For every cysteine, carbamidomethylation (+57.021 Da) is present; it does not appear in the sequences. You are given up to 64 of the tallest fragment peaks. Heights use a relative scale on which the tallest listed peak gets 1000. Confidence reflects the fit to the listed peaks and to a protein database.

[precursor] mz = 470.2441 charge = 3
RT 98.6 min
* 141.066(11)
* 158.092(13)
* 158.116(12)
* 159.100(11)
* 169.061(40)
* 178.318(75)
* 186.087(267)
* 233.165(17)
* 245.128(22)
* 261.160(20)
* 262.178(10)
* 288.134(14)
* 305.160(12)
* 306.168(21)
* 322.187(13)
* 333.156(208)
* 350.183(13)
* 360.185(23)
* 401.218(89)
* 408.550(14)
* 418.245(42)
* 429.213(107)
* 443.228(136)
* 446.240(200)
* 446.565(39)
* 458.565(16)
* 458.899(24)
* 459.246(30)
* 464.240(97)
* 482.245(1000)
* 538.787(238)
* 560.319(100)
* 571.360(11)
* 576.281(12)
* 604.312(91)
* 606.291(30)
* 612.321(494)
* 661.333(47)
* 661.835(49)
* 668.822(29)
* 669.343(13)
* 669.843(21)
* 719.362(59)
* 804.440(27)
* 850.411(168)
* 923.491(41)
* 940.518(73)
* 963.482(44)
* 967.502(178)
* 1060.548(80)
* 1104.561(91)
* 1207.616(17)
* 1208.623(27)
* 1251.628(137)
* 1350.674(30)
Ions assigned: 322.187 y2, 459.246 y3, 719.362 y5, 360.185 y5^2+, 963.482 y7, 482.245 y7^2+, 538.787 y8^2+, 612.321 y9^2+, 408.550 y9^3+, 669.343 y10^2+, 446.565 y10^3+, 159.100 z1, 306.168 z2, 443.228 z3, 606.291 z4, 850.411 z6, 1060.548 z8, 1207.616 z9, 604.312 z9^2+, 661.333 z10^2+, 186.087 b2, 333.156 b3, 446.240 b4, 350.183 c3, 560.319 c5, 804.440 c7, 967.502 c8, 1104.561 c9, 1251.628 c10, 1208.623 z9+H, 169.061 b2-NH3, 429.213 b4-NH3, 158.092 a2, 305.160 a3, 418.245 a4, 464.240 parent-H2O^3+, 233.165 internal-FI-CO, 245.128 internal-PF, 261.160 internal-FI, 661.835 z10^2+ iso1
Candidate: ANFIPFPYHFR (prob. 0.99)
Mods: none | Chemical formula: C71H93N17O14 | Calculated mass: 1407.7088 Da | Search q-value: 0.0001 | Neutral mass: 1407.710 Da | Residues whose order the peaks leave open: none

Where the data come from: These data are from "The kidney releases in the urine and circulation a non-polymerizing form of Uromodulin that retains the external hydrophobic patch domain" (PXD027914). Recorded for this sample: organism: Homo sapiens; method: Orbitrap Fusion Lumos, trypsin digest, EThcD. Proteins were cut into peptides with trypsin. The fragments were produced by EThcD.